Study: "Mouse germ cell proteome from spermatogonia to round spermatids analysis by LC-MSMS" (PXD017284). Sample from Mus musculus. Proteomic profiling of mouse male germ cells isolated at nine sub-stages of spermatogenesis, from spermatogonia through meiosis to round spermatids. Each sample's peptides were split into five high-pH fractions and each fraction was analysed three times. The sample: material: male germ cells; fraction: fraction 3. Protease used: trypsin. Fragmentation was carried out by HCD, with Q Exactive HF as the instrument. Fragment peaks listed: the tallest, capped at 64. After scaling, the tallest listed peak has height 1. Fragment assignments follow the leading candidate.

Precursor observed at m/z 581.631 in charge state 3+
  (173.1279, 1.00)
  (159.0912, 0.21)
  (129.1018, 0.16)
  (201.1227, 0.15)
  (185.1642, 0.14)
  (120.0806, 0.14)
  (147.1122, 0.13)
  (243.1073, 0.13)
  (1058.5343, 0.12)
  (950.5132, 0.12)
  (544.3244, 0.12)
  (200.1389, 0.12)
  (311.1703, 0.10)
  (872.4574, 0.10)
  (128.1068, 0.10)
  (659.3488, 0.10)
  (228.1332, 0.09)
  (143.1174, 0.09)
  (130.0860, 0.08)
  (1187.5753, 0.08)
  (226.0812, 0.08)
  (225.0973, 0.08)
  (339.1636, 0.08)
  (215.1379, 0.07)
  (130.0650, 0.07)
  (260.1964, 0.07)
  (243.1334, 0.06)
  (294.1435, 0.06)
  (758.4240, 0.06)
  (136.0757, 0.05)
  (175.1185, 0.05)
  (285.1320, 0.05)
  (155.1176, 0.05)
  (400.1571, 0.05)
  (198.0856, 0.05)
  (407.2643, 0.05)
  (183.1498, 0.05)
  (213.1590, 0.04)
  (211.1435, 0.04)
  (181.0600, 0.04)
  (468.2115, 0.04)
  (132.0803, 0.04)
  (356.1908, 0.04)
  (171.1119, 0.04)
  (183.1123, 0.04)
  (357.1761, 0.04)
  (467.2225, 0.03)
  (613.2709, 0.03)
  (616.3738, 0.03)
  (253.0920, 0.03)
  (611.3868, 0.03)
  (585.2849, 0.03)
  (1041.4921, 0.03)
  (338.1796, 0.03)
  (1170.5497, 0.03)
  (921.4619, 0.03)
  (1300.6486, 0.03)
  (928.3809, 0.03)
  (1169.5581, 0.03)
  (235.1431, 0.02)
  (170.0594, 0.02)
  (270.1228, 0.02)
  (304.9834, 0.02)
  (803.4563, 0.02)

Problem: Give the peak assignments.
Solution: 147.11 y_1 +K, 260.20 y_2 +L, 407.26 y_3 +F, 544.32 y_4 +H, 659.35 y_5 +D, 758.42 y_6 +V, 872.46 y_7 +N, 1058.53 y_8 +W, 1187.58 y_9 +E, 1300.65 y_10 +I, 201.12 b_2 +TV, 129.10 y_1-18, 130.09 y_1-17, 1169.56 y_9-18, 1170.55 y_9-17, 585.28 y_9-18^2, 183.11 b_2-18, 311.17 b_3-18, 173.13 a_2, 200.14 internal-VQ-28, 215.14 internal-IE-28, 225.10 internal-DH-28, 228.13 internal-VQ, 243.11 internal-QN, 243.13 internal-IE, 253.09 internal-DH, 285.13 internal-HF, 339.16 internal-NIE-18, 356.19 internal-QNI, 357.18 internal-NIE, 400.16 internal-DHF, 120.08 immonium F, 159.09 immonium W

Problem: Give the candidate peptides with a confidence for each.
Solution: TVQNIEWNVDHFLK (0.99)

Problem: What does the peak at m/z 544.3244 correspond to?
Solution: For m/z 544.3244, the assignment is y_4: the last 4 residues (HFLK), charge 1+.